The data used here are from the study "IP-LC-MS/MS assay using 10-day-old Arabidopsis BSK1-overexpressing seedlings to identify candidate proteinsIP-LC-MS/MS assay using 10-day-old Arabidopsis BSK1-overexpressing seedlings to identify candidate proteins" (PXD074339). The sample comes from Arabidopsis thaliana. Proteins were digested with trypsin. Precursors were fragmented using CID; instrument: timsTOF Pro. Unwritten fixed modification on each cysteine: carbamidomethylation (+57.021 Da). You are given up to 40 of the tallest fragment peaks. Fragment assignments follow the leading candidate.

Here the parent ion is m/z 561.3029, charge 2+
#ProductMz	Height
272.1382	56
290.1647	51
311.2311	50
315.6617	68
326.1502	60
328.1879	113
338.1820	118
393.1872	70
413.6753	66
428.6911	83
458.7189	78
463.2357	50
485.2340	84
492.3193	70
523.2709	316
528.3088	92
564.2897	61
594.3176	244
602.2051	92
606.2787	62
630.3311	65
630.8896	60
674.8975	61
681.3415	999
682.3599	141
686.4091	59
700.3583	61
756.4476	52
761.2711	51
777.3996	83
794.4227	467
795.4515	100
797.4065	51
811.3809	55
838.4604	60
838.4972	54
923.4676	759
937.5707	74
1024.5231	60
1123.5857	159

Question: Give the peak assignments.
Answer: y4 at 523.2709; y6 +SA at 681.3415; y7 +I at 794.4227; y8 +E at 923.4676; b3 +VVE at 328.1879; b5 +IS at 528.3088; y2-NH3 at 272.1382; y7-NH3 at 777.3996

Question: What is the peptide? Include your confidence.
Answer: VVEISAYANR
Confidence in the match: 99%